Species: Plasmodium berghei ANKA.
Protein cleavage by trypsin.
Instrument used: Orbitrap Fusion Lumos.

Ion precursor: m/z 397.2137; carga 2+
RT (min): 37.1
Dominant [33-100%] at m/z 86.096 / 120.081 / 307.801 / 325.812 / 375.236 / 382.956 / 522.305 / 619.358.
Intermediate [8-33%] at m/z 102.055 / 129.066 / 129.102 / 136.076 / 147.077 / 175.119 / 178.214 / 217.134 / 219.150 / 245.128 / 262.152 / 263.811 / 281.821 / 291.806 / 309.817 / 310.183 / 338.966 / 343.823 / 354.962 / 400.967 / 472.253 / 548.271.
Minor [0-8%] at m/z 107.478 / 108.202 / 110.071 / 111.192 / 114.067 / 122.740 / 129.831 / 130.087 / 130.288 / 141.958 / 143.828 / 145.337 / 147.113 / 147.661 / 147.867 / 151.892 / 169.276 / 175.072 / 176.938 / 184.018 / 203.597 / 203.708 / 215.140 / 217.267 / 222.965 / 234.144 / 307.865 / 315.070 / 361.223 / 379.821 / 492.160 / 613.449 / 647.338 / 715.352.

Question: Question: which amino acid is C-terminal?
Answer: R = arginine.

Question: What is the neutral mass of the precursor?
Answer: The calculation (m/z − 1.00728) × 2 returns 792.413 Da.

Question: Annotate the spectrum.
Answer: 175.119 y1, 262.152 y2, 375.236 y3, 522.305 y4, 619.358 y5, 310.183 y5++, 175.072 b2, 245.128 y2-NH3, 147.077 a2, 86.096 L/I immonium, 120.081 F immonium

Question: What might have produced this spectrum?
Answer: SSPFISR (almost certain, 98%)

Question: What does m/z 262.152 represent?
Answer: The peak at m/z 262.152 is the ion y2, which here means the last 2 residues (SR), charge 1+.

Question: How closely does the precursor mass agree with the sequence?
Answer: m/z (calc) = 397.2138; error = -0.2 ppm.